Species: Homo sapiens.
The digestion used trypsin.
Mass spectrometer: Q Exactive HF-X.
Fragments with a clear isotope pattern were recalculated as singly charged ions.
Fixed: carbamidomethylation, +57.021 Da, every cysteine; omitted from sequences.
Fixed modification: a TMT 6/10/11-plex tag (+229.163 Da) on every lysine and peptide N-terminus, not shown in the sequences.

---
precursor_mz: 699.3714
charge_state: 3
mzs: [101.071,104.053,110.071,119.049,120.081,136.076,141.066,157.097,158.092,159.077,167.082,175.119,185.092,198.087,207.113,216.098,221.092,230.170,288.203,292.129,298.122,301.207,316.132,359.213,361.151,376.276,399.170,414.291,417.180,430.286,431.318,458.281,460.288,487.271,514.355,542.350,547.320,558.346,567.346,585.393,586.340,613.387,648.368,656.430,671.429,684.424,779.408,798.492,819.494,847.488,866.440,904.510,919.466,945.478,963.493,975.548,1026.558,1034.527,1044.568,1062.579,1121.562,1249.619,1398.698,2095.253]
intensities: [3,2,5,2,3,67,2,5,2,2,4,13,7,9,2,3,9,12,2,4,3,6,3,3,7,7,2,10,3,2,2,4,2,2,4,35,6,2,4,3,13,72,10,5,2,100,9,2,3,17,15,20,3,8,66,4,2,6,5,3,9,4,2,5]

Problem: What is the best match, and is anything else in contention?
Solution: ALQAAYGASAPSMTSATLR (high)

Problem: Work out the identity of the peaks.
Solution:
Q immonium: 101.07
M immonium: 104.05
Y immonium: 136.08
internal AS-H2O: 141.07
internal PS-CO: 157.10
y(1)-NH3: 158.09
internal AS: 159.08
internal PS-H2O: 167.08
y(1): 175.12
internal PS: 185.09
internal GAS-H2O: 198.09
internal GAS: 216.10
internal YG: 221.09
intact tag: 230.17
y(2): 288.20
internal AYG: 292.13
internal PSM-H2O: 298.12
b(1): 301.21
internal PSM: 316.13
b(2): 414.29
internal PSMT: 417.18
y(4): 460.29
a(3): 514.36
b(3): 542.35
y(5): 547.32
a(4): 585.39
b(4): 613.39
y(6): 648.37
a(5): 656.43
b(5): 684.42
y(7): 779.41
a(6): 819.49
b(6): 847.49
y(8): 866.44
b(7): 904.51
y(9)-H2O: 945.48
y(9): 963.49
b(8): 975.55
y(10): 1034.53
b(9)-H2O: 1044.57
b(9): 1062.58
y(11): 1121.56
y(13): 1249.62

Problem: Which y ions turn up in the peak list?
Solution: y1, y2, y4, y5, y6, y7, y8, y9, y10, y11 and y13.

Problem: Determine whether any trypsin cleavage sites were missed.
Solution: No missed cleavages.

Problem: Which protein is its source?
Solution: Aldo-keto reductase family 7 member A3 (AKR7A3, O95154), residues 251 to 269.